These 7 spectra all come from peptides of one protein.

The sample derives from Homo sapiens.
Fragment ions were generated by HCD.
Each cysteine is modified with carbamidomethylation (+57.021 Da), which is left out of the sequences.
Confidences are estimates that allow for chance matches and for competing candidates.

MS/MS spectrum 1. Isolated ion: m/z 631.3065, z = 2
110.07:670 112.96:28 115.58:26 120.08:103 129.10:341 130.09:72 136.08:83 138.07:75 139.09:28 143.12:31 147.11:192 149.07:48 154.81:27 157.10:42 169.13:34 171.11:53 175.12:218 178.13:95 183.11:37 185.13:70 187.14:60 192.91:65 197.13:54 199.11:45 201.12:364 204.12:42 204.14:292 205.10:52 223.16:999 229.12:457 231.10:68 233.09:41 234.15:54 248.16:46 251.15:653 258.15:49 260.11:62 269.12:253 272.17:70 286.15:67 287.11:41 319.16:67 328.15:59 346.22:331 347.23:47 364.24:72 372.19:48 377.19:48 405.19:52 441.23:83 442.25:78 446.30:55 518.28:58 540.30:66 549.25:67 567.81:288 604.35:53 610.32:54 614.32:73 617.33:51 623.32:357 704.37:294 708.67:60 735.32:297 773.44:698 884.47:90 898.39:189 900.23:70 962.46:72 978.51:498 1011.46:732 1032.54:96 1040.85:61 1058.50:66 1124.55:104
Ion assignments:
Imm-H: 110.07
y(1)-H2O: 129.10
y(1)-NH3: 130.09
Imm-Y: 136.08
y(1): 147.11
y(2): 204.14
a(2): 223.16
ET internal: 231.10
b(2): 251.15
y(3): 319.16
b(3)-H2O: 346.22
b(3): 364.24
y(5): 549.25
y(7): 735.32
y(8): 898.39
y(9): 1011.46
y(10): 1124.55
Candidate peptides:
#1 HILYGETEDGK (99%)

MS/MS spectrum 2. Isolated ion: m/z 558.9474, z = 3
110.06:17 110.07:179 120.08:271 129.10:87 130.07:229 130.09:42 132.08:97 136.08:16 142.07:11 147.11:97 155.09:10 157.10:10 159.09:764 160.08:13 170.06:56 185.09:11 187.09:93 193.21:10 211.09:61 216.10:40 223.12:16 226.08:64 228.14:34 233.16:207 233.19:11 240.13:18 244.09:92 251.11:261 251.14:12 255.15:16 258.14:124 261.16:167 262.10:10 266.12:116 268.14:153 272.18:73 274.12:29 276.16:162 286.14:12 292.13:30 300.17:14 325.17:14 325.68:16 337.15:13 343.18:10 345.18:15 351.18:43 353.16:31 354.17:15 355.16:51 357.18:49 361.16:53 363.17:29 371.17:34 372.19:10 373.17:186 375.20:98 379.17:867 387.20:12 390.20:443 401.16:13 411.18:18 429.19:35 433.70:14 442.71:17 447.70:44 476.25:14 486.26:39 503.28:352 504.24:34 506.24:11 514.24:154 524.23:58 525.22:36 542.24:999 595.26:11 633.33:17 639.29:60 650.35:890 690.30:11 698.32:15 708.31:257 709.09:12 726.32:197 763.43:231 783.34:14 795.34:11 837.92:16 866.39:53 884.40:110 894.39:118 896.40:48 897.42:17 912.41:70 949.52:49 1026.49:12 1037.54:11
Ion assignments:
Imm-H: 110.07
Imm-F: 120.08
y(1)-H2O: 129.10
y(1)-NH3: 130.09
Imm-Y: 136.08
y(1): 147.11
PS-CO internal: 157.10
Imm-W: 159.09
PS internal: 185.09
y(3)-NH3++: 187.09
NE-CO internal: 216.10
a(2): 223.12
NE-H2O internal: 226.08
IN internal: 228.14
IF-CO internal: 233.16
NE internal: 244.09
b(2): 251.11
y(2)-H2O: 258.14
IF internal: 261.16
HQ internal: 266.12
WI-CO internal: 272.18
SW internal: 274.12
y(2): 276.16
QY internal: 292.13
WI internal: 300.17
y(5)++: 325.68
a(3): 351.18
PSW-H2O internal: 353.16
INE internal: 357.18
b(3)-H2O: 361.16
PSW internal: 371.17
y(3)-H2O: 372.19
y(3)-NH3: 373.17
FIN internal: 375.20
b(3): 379.17
y(3): 390.20
HQY internal: 429.19
b(7)-H2O++: 447.70
y(4)-NH3: 486.26
y(4): 503.28
b(8)-H2O++: 504.24
a(4): 514.24
b(4)-H2O: 524.23
b(4): 542.24
y(5)-NH3: 633.33
b(5): 639.29
y(5): 650.35
a(6): 698.32
b(6)-H2O: 708.31
b(6): 726.32
y(6): 763.43
p++: 837.92
a(7): 884.40
b(7)-H2O: 894.39
b(7): 912.41
y(7): 949.52
Candidate peptides:
#1 [+42.0106]-AHQYPSWIFINEK (99%)

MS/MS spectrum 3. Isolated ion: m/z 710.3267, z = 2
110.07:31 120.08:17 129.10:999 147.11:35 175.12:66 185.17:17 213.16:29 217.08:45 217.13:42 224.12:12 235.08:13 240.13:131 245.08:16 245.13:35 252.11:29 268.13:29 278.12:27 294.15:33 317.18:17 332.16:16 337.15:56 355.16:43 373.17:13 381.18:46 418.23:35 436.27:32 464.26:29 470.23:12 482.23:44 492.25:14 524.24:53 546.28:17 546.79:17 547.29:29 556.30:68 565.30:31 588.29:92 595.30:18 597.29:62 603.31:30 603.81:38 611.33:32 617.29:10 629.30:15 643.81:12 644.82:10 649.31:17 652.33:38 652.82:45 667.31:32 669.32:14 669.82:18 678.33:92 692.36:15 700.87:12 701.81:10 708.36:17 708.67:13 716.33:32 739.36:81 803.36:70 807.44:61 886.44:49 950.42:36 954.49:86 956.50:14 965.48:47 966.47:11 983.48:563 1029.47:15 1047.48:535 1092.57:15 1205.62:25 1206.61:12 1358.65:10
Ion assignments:
Imm-F: 120.08
y(1)-H2O: 129.10
y(1): 147.11
a(2): 217.08
b(2): 245.08
y(2): 294.15
y(3)-CH4SO: 317.18
PFS internal: 332.16
b(3)-H2O: 355.16
b(3): 373.17
y(3): 381.18
y(4)-CH4SO: 418.23
b(4): 470.23
y(4): 482.23
y(9)-CH4SO++: 492.25
y(9)++: 524.24
y(10)-CH4SO++: 556.30
y(5)-CH4SO: 565.30
y(10)++: 588.29
b(5): 617.29
y(5): 629.30
y(11)-H2O++: 643.81
y(6)-CH4SO: 652.33
PFSSFT internal: 667.31
p-CH4SO++: 678.33
p-NH3++: 701.81
y(6): 716.33
y(7)-CH4SO: 739.36
y(7): 803.36
y(8)-CH4SO: 886.44
y(8): 950.42
y(9)-CH4SO: 983.48
y(9)-H2O: 1029.47
y(9): 1047.48
Candidate peptides:
#1 DEKPFSSFTSM[+15.9949]K (99%)

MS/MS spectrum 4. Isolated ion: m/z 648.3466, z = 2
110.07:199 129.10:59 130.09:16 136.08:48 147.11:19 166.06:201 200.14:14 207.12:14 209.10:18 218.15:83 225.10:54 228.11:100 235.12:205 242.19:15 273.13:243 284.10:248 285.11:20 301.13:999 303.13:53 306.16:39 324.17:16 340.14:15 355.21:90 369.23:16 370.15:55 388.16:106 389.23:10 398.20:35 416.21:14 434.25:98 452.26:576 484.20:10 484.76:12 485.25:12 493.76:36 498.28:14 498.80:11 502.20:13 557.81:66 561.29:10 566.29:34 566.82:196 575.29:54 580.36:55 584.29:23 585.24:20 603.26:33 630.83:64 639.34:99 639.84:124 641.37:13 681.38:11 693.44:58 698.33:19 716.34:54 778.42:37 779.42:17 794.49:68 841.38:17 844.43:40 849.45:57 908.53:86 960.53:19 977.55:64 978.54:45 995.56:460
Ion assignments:
Imm-H: 110.07
y(1)-H2O: 129.10
y(1)-NH3: 130.09
Imm-Y: 136.08
y(1): 147.11
y(2)-H2O: 200.14
PH-CO internal: 207.12
HA internal: 209.10
y(2): 218.15
HS internal: 225.10
PH internal: 235.12
LK internal: 242.19
a(2): 273.13
b(2): 301.13
SNT internal: 303.13
PHA internal: 306.16
y(3): 355.21
b(3)-H2O: 370.15
b(3): 388.16
y(7)-NH3++: 389.23
SNTL internal: 416.21
y(4)-H2O: 434.25
y(4): 452.26
b(4)-H2O: 484.20
y(9)++: 498.28
b(4): 502.20
y(10)-H2O++: 557.81
b(10)-H2O++: 566.29
y(10)++: 566.82
b(10)++: 575.29
y(5): 580.36
b(5)-H2O: 585.24
p-H2O++: 639.34
p-NH3++: 639.84
y(6): 693.44
b(6)-H2O: 698.33
b(6): 716.34
y(7): 794.49
b(7): 844.43
y(8): 908.53
y(9)-H2O: 977.55
y(9)-NH3: 978.54
y(9): 995.56
Candidate peptides:
#1 YHSNTLKPHAK (99%)

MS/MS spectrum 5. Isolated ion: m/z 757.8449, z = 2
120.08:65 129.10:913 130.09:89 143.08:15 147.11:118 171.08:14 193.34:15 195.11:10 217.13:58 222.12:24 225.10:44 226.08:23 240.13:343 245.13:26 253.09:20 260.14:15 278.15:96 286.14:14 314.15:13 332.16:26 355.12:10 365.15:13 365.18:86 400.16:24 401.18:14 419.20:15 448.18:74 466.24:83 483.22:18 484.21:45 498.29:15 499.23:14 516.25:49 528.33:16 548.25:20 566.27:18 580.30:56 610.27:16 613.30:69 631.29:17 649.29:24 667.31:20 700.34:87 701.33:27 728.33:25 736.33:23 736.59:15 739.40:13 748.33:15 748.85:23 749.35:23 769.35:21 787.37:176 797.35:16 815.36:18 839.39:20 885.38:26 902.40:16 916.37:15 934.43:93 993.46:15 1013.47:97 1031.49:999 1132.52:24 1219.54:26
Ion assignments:
Imm-F: 120.08
y(1)-H2O: 129.10
y(1)-NH3: 130.09
y(1): 147.11
PF-CO internal: 217.13
PF internal: 245.13
y(2)-H2O: 260.14
y(2): 278.15
PFS-H2O internal: 314.15
PFS internal: 332.16
y(3): 365.18
PFSS internal: 419.20
b(4): 484.21
y(9)++: 516.25
PFSSF internal: 566.27
y(10)++: 580.30
b(11)-H2O++: 610.27
y(5): 613.30
PFSSFT internal: 667.31
y(6): 700.34
b(6): 728.33
p-H2O++: 748.85
p-NH3++: 749.35
y(7)-H2O: 769.35
y(7): 787.37
b(7)-H2O: 797.35
b(7): 815.36
b(8): 902.40
y(8): 934.43
y(9)-H2O: 1013.47
y(9): 1031.49
b(11)-H2O: 1219.54
Candidate peptides:
#1 [-17.0265]-QDEKPFSSFTSMK (99%)

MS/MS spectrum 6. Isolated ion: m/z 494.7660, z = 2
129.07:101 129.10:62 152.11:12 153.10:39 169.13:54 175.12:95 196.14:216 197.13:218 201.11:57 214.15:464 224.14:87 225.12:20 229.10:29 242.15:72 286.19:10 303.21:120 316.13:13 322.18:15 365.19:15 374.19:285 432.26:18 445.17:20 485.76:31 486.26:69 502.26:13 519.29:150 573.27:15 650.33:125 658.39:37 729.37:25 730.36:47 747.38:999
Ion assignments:
y(1): 175.12
PM-CO internal: 201.11
a(2): 214.15
b(2)-H2O: 224.14
b(2)-NH3: 225.12
PM internal: 229.10
b(2): 242.15
y(2)-NH3: 286.19
y(2): 303.21
PMS internal: 316.13
b(3)-NH3: 322.18
y(6)-H2O++: 365.19
y(6)++: 374.19
y(3): 432.26
PMSE internal: 445.17
p-H2O++: 485.76
p-NH3++: 486.26
y(4)-NH3: 502.26
y(4): 519.29
PMSEK internal: 573.27
y(5): 650.33
y(6)-H2O: 729.37
y(6)-NH3: 730.36
y(6): 747.38
Candidate peptides:
#1 QIPMSEKR (99%)

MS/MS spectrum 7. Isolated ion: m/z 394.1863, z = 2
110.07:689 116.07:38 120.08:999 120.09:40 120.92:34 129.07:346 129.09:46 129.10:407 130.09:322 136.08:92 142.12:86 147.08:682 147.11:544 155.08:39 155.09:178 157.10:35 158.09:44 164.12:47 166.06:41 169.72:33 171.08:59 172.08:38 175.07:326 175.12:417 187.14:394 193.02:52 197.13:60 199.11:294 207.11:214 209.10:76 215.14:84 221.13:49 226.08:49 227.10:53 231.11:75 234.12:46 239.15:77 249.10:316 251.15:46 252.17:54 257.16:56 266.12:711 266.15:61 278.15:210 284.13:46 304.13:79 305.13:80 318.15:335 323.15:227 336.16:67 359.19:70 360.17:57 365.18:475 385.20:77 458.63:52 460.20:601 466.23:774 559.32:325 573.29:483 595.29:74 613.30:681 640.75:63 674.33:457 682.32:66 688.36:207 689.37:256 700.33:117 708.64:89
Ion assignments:
Imm-F: 120.08
y(1)-H2O: 129.10
y(1)-NH3: 130.09
a(2): 147.08
y(1): 147.11
b(2): 175.07
y(2): 278.15
b(3)-H2O: 304.13
SFT-H2O internal: 318.15
SFT internal: 336.16
y(3): 365.18
y(4): 466.23
y(5)-H2O: 595.29
y(5): 613.30
y(6)-H2O: 682.32
y(6): 700.33
Candidate peptides:
#1 SSFTSMK (99%)

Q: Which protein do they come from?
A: Ras association domain-containing protein 6 (RASSF6, Q6ZTQ3).

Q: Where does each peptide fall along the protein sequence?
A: AHQYPSWIFINEK (37-49), HILYGETEDGK (75-85), QDEKPFSSFTSMK (107-119), DEKPFSSFTSMK (108-119), SSFTSMK (113-119), QIPMSEKR (148-155), YHSNTLKPHAK (164-174).

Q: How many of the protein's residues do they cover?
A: Coverage by residue: 56 of 369 (15%).